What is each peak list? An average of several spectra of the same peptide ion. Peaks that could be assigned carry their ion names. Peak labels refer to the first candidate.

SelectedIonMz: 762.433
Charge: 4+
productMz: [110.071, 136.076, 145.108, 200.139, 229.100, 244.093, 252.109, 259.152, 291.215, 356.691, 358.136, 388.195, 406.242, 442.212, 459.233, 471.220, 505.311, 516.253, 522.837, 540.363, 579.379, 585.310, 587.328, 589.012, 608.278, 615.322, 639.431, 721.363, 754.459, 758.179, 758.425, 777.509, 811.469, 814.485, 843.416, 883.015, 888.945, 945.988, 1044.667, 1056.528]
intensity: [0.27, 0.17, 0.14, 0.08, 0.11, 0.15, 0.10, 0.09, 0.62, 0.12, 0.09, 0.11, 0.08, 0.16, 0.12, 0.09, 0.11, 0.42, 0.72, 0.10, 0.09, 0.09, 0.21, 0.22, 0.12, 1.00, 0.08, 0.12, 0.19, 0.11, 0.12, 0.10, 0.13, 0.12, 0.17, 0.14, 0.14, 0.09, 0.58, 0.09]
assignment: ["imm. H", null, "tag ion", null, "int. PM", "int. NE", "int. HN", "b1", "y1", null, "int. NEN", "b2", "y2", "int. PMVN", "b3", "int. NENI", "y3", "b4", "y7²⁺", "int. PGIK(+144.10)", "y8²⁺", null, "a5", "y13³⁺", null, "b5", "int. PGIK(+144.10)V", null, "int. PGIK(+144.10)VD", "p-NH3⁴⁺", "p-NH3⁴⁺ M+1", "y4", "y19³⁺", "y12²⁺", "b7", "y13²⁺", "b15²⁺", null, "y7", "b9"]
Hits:
#1 (+144.10)-NEAGVPMVNLLHNENIIPGIK(+144.10)VDK(+144.10)	almost certain
Mods: an iTRAQ 4-plex tag on the N-terminus, an iTRAQ 4-plex tag on K21 and an iTRAQ 4-plex tag on K24
Matched intensity: 90%
Protein match: Fructose-bisphosphate aldolase (FBPA, Q7KQL9)
Protein positions: 93-116
Organism: Plasmodium falciparum
Residues whose order the peaks leave open: P6-M7, V8-N9, N13-N15, P18-I20

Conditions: Source organism: Plasmodium falciparum. Fragmentation | HCD.